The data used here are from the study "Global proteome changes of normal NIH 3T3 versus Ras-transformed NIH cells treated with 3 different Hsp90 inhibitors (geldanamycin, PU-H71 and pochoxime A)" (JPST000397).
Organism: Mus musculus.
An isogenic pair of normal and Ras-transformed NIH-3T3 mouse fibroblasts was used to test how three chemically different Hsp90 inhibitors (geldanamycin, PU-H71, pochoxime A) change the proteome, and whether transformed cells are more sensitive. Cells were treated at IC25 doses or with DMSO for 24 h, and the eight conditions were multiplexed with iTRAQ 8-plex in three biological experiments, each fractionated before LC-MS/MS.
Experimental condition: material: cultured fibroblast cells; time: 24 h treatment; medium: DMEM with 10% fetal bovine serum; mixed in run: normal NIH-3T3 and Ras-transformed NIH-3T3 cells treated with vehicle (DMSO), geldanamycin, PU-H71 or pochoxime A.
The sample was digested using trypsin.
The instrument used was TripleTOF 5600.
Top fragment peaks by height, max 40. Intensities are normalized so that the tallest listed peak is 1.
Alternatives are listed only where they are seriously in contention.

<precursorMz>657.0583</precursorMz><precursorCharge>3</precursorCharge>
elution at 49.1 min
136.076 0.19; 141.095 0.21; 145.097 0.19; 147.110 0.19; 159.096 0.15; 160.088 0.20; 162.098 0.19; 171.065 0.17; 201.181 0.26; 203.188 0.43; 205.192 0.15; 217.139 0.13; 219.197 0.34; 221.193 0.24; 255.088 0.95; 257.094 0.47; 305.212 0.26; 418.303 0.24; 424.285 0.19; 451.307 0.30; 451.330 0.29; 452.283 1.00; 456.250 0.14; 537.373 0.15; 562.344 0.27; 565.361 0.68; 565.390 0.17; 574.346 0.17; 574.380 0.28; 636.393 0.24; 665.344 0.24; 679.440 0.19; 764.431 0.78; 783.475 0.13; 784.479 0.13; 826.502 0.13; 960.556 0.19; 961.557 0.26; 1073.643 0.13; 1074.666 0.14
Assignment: [+304.2054]-LSC[+57.0215]VPVLIFANK[+304.2054] [0.99]
Modifications: an iTRAQ 8-plex tag on the N-terminus, carbamidomethylation on C3 and an iTRAQ 8-plex tag on K12
Error: -8.2 ppm
Explained intensity: 27%
Cleavages seen: 8 of 11
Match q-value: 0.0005
Source protein: ADP-ribosylation factor-like protein 3 (Arl3, Q9WUL7)
Stretches of unproven order: S2-V4, P5-V6
Explained peaks:
mz,ion
451.330,y1
565.361,y2
636.393,y3
783.475,y4
418.303,b1
764.431,b4
960.556,b6
1073.643,b7
305.212,intact tag
784.479,y4+i